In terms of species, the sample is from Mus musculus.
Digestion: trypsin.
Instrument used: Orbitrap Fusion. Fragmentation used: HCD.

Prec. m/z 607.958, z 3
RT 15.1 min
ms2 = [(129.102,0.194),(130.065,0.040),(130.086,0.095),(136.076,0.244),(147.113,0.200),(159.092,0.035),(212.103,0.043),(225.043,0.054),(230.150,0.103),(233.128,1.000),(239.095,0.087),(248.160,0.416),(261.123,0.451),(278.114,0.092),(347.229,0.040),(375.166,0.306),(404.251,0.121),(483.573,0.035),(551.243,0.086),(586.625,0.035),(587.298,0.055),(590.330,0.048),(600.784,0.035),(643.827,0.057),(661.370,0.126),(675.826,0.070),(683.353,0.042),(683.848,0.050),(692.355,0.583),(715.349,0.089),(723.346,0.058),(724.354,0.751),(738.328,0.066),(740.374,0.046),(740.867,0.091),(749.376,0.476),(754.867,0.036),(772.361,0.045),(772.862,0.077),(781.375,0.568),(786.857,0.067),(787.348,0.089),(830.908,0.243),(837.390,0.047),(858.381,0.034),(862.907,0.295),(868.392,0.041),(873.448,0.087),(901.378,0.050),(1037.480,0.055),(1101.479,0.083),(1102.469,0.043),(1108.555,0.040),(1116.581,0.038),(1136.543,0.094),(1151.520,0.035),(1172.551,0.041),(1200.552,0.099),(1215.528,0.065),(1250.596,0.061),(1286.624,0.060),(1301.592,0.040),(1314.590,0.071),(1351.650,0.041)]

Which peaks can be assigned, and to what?
* 233.13 = a2
* 724.35 = y13^2
* 692.36 = y13-CH4SO^2
* 781.38 = y14^2
* 749.38 = y14-CH4SO^2
* 261.12 = b2
* 248.16 = y2
* 375.17 = b3
* 862.91 = y15^2
* 136.08 = Imm-Y
* 830.91 = y15-CH4SO^2
* 147.11 = y1
* 129.10 = y1-H2O
* 661.37 = y6
* 404.25 = y4
* 230.15 = y2-H2O
* 130.09 = y1-NH3
* 278.11 = internal YN
* 715.35 = y13-H2O^2
* 873.45 = y8
* 772.86 = y14-NH3^2
* 675.83 = y12^2
* 738.33 = b13^2
* 643.83 = y12-CH4SO^2
* 590.33 = y5
* 212.10 = internal NP
* 347.23 = y3
* 1116.58 = y10
* 586.63 = precursor-CH4SO^3
* 159.09 = Imm-W

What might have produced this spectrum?
PYNPSM(+15.99)SRPDAWGVTK (0.99)

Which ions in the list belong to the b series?
b2, b3 and b13.

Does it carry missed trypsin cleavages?
No.

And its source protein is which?
Betaine--homocysteine S-methyltransferase 1 (Bhmt, O35490), residues 362 to 377.